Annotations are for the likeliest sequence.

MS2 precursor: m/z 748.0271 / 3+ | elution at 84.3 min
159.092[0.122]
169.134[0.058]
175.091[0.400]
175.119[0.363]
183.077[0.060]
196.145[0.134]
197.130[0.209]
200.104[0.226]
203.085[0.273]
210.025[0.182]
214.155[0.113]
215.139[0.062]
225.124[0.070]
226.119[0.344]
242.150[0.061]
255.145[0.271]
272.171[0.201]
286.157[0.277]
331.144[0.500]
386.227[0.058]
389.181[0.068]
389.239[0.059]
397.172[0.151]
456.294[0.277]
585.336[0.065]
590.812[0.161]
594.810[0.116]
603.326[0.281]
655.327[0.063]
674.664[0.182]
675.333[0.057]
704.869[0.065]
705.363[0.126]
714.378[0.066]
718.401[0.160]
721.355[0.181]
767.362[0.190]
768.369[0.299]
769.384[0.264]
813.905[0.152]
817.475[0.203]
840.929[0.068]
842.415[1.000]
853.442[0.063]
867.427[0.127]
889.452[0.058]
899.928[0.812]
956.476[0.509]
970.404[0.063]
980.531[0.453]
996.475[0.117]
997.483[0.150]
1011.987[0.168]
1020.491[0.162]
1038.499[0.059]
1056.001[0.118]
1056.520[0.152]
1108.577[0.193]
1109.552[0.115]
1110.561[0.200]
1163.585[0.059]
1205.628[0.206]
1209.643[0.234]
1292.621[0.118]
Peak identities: 175.119 y1 +R; 272.171 y2 +P; 456.294 y4 +AL; 585.336 y5 +E; 714.378 y6 +E; 590.812 y9 2+ +FYR; 655.327 y10 2+ +E; 704.869 y11 2+ +V; 813.905 y13 2+ +MS; 842.415 y14 2+ +G; 899.928 y15 2+ +D; 956.476 y16 2+ +L; 1020.491 y17 2+ +Q; 1056.001 y18 2+ +A; 203.085 b2 +MA; 331.144 b3 +Q; 255.145 y2-NH3; 853.442 y7-NH3; 1163.585 y9-NH3; 1292.621 y10-NH3; 1011.987 y17-NH3 2+; 175.091 a2; 200.104 int. AQ; 214.155 int. QL-CO; 242.150 int. QL
Match: MAQLDGMSVEFYREEALPR (firm)
Mods: none
Monoisotopic mass: 2241.0558 Da
Share of listed intensity explained: 51%
Observed mass: 2241.059 Da
Residues whose order the peaks leave open: M7-S8, F11-R13, A16-L17
Another precursor seems to contribute: AGYPQYVSEILEK (2+, m/z 748.89): 389.181 b4; 389.239 y3; 718.401 y6; 980.531 y8

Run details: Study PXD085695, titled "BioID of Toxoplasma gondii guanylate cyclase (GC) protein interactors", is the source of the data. Species of origin: Toxoplasma gondii RH. Recorded for this sample: strain: RH; material: tachyzoites (purified from human foreskin fibroblasts); treatment: biotin 160 µM; time: 18 h; medium: D10 medium on human foreskin fibroblasts; extract: streptavidin pull-down of biotinylated proteins, on-bead trypsin digest. Enzyme used for proteolysis: trypsin. What were the spectra measured on? Q Exactive.